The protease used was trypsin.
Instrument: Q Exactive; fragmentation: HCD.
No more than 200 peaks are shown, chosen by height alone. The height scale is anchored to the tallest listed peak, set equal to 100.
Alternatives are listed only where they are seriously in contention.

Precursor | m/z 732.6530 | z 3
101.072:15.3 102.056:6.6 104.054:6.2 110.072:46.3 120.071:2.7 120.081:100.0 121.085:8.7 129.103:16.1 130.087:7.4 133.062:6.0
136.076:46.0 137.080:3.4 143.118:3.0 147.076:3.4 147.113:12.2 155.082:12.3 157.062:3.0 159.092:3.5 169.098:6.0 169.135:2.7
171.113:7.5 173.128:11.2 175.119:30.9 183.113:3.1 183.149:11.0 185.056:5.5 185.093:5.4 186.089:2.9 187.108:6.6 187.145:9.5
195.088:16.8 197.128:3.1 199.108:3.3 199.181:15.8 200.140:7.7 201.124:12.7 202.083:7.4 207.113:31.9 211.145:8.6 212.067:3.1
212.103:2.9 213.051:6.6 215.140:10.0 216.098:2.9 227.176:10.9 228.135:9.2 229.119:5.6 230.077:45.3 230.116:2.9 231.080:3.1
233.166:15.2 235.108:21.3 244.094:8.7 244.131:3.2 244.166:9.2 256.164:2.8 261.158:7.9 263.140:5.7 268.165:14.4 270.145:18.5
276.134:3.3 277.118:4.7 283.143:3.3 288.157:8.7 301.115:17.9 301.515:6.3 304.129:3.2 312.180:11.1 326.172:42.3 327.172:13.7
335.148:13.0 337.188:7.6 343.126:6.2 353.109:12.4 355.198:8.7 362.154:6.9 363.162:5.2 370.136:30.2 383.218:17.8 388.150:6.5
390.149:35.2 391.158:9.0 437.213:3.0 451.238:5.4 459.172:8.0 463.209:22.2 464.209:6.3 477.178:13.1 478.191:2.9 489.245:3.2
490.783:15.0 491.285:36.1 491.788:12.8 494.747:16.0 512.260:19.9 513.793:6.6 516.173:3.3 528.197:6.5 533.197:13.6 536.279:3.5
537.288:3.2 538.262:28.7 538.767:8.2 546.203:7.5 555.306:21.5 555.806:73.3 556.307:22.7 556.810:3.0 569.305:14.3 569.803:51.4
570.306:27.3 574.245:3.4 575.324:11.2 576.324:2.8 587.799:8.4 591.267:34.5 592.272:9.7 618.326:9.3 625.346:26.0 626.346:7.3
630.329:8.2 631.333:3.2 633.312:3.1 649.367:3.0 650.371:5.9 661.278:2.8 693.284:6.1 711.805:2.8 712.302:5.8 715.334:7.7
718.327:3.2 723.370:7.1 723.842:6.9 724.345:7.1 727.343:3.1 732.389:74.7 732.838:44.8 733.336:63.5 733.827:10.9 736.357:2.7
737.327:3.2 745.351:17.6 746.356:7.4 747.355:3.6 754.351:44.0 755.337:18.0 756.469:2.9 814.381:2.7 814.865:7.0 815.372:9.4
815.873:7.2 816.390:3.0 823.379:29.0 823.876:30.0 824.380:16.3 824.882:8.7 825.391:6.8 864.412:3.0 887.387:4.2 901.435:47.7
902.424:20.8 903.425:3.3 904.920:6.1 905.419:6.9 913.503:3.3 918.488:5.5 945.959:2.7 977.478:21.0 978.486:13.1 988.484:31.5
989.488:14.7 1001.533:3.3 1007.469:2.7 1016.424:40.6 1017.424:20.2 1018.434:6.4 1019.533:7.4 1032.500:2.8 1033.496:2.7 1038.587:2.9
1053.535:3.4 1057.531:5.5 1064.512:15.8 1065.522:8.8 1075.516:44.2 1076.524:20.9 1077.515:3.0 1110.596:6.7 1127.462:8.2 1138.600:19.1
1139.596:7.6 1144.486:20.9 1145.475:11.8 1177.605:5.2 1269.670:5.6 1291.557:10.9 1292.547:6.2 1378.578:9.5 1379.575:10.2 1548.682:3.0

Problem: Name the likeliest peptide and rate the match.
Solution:
1. DNASYPGLSFQDFYQQC(cam)R (0.99)

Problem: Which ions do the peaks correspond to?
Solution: 101.072 (imm(Q)) | 120.081 (imm(F)) | 121.085 (imm(F) M+1) | 136.076 (imm(Y)) | 137.080 (imm(Y) M+1) | 175.119 (y1) | 202.083 (a2) | 212.067 (b2-H2O) | 213.051 (b2-NH3) | 230.077 (b2) | 231.080 (b2 M+1) | 268.165 (int PGL) | 301.115 (b3) | 335.148 (y2) | 355.198 (int PGLS) | 370.136 (b4-H2O) | 388.150 (b4) | 463.209 (y3) | 464.209 (y3 M+1) | 478.191 (int SFQD) | 533.197 (b5-H2O) | 574.245 (y4-NH3) | 591.267 (y4) | 592.272 (y4 M+1) | 630.329 (int PGLSFQ) | 631.333 (int PGLSFQ M+1) | 737.327 (y11-H2O²⁺) | 814.381 (y13-H2O²⁺) | 814.865 (y13-NH3²⁺) | 815.372 (y13-NH3²⁺ M+1) | 815.873 (y13-NH3²⁺ M+2) | 823.379 (y13²⁺) | 823.876 (y13²⁺ M+1) | 824.380 (y13²⁺ M+2) | 824.882 (y13²⁺ M+3) | 887.387 (b9-H2O) | 904.920 (y14²⁺) | 905.419 (y14²⁺ M+1) | 1016.424 (y7) | 1017.424 (y7 M+1) | 1018.434 (y7 M+2) | 1127.462 (y8-NH3) | 1144.486 (y8) | 1291.557 (y9) | 1378.578 (y10) | 1379.575 (y10 M+1) | 1548.682 (y12)

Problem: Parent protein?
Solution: Origin recognition complex subunit 2 (ORC2, A0A8V1A2E8, Gallus gallus), residues 510 to 527; the same sequence is also encoded elsewhere (other genes: 1).